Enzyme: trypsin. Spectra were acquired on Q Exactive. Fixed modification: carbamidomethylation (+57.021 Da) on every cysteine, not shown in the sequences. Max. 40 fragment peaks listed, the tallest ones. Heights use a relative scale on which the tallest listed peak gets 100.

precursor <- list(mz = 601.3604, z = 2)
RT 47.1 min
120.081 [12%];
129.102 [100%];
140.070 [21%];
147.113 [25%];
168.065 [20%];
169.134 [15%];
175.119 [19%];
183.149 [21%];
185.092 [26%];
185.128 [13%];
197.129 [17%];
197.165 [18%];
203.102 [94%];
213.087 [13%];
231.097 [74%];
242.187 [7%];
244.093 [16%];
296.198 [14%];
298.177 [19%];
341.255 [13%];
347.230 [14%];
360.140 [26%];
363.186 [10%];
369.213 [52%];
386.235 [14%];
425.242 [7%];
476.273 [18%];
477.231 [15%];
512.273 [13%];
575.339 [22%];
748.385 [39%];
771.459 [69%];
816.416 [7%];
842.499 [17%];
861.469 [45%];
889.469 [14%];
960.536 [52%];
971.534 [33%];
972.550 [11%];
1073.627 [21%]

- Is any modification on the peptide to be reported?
  None.

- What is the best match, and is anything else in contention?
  {"KLVLGTLNSEK": "99%"}

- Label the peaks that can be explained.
  * 147.113 = y1
* 363.186 = y3
* 477.231 = y4
* 748.385 = y7
* 861.469 = y8
* 960.536 = y9
* 1073.627 = y10
* 242.187 = b2
* 341.255 = b3
* 129.102 = y1-H2O
Likely co-fragmented peptide: TEEAPVVESIK/2 at m/z 601.32, with b2 231.097, y3 347.230, b3 360.140, y4 476.273, y5 575.339, y7 771.459, y8 842.499